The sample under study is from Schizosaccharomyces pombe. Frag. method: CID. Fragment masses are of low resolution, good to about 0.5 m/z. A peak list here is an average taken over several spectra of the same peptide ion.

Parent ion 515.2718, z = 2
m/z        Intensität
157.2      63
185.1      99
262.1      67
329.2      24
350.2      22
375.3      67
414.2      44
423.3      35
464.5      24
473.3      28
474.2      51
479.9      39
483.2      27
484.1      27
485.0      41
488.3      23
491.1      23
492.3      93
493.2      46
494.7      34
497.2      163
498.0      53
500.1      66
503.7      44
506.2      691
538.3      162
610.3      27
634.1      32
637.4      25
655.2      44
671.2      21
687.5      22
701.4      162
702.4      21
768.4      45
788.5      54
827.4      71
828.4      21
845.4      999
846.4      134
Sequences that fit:
1) AIGSYYLSR (0.99)
Molecular formula: C47H72N12O14
Theoretical neutral mass: 1028.5291 Da
Explained intensity: 75%
Cleavages seen: 7 of 8
Protein: Protein sco1 (sco1, O42899)
Location: 251-259
Residues whose order the peaks leave open: S8-R9
Peak assignments: {"185.1": "b2", "262.1": "y2", "329.2": "b4", "375.3": "y3", "423.3": "y7^2", "474.2": "b5-H2O", "479.9": "y8^2", "492.3": "b5", "506.2": "p-H2O^2", "538.3": "y4", "637.4": "b6-H2O", "655.2": "b6", "701.4": "y5", "702.4": "y5 13C", "768.4": "b7", "788.5": "y6", "845.4": "y7", "846.4": "y7 13C"}